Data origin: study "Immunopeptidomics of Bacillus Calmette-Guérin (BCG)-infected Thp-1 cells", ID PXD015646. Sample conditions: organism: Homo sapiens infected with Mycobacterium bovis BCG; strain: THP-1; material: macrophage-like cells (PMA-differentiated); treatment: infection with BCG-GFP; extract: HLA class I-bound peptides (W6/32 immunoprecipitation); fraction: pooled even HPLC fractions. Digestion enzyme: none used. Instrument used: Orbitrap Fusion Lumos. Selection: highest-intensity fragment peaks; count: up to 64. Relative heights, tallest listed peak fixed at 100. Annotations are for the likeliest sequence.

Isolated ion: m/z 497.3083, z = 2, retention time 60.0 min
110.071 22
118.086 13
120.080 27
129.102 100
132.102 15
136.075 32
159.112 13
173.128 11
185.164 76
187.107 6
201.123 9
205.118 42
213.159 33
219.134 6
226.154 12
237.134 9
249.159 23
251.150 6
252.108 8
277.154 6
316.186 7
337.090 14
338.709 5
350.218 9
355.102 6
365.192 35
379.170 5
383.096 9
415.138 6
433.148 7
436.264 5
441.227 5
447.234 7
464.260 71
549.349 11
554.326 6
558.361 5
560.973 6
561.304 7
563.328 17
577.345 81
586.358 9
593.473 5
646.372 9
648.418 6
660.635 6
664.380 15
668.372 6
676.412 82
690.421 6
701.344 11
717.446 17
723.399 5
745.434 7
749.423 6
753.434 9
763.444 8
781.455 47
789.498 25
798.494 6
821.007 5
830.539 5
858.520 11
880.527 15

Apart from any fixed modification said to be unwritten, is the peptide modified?
No, nothing to report.

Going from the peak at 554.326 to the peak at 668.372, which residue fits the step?
Observed 114.046, residue mass 114.043, matched to asparagine (N).

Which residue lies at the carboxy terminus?
Valine (V)

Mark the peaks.
y1 = 118.086 | y2 = 205.118 | y5 = 554.326 | y6 = 668.372 | y7 = 781.455 | y8 = 880.527 | b2 = 213.159 | b5 = 577.345 | b6 = 676.412 | b6++ = 338.709 | b7 = 789.498 | y2-H2O = 187.107 | y7-H2O = 763.444 | b8-H2O = 858.520 | a2 = 185.164 | a5 = 549.349 | a6 = 648.418 | IS-CO internal = 173.128 | IS internal = 201.123 | HV internal = 237.134 | NH internal = 252.108 | HVI internal = 350.218 | INH internal = 365.192 | VINH internal = 464.260 | imm. H = 110.071

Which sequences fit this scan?
IVINHVISV (confidence 0.99)

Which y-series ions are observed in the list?
y1, y2, y5, y6, y7 and y8.

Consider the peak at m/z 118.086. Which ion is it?
What appears at m/z 118.086 is y1, namely the last residue (V), charge 1+.

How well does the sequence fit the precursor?
Calculated m/z 497.3082 implies an error of +0.2 ppm.

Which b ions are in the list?
b2, b5, b6 and b7.